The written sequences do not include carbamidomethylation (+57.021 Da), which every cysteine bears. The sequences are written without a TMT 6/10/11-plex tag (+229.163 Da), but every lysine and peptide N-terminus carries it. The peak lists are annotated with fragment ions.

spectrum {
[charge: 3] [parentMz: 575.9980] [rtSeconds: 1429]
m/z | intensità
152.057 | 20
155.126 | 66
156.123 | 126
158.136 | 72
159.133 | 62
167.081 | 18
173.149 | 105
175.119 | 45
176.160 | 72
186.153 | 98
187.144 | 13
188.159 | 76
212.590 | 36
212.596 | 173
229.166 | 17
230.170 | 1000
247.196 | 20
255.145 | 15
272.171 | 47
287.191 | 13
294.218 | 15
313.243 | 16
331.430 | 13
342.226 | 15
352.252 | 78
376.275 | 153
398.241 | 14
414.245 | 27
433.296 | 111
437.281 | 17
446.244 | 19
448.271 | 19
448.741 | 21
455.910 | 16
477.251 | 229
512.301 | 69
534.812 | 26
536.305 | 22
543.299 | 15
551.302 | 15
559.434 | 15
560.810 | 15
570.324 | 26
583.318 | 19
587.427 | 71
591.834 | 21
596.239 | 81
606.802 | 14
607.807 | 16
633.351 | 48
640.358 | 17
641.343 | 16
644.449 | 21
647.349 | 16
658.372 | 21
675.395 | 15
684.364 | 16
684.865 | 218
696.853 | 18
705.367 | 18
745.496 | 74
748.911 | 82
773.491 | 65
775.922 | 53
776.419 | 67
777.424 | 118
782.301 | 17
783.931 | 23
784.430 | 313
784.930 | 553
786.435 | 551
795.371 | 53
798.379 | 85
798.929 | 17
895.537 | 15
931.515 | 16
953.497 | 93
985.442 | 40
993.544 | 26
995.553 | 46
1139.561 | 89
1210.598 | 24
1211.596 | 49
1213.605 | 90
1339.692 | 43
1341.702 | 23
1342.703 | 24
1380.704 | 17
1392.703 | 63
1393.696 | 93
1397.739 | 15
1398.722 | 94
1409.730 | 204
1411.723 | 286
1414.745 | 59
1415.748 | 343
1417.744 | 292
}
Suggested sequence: unassigned
Neutral mass: 1724.972 Da

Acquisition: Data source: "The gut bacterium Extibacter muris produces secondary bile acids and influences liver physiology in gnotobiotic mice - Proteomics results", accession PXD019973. This sample is of Mus musculus origin. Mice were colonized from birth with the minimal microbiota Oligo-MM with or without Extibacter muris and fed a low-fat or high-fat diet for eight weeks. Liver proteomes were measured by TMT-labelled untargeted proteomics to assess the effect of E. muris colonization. Experimental condition: material: liver. The enzyme used for digestion was trypsin. MS used: Q Exactive HF.